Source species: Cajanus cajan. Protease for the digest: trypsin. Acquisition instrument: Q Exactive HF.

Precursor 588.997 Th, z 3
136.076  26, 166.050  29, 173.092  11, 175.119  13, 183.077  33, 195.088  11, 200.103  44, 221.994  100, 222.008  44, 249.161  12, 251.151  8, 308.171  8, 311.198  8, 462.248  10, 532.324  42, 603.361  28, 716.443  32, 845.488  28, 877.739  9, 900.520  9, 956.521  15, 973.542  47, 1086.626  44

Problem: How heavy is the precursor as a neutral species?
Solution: The expression (m/z − 1.00728) × 3 evaluates to 1763.969 Da.

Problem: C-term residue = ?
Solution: Arginine [R].

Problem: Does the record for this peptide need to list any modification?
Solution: No, nothing to report.

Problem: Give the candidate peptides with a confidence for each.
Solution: AQTALGHLQEIAPFLR
How sure: almost certain
Other contenders: none

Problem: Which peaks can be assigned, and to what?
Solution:
173.09  internal TA
175.12  y1
183.08  b2-NH3
195.09  internal GH
200.10  b2
251.15  internal HL
308.17  internal LGH
532.32  y4
603.36  y5
716.44  y6
845.49  y7
956.52  y8-NH3
973.54  y8
1086.63  y9

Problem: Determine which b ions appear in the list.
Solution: b2.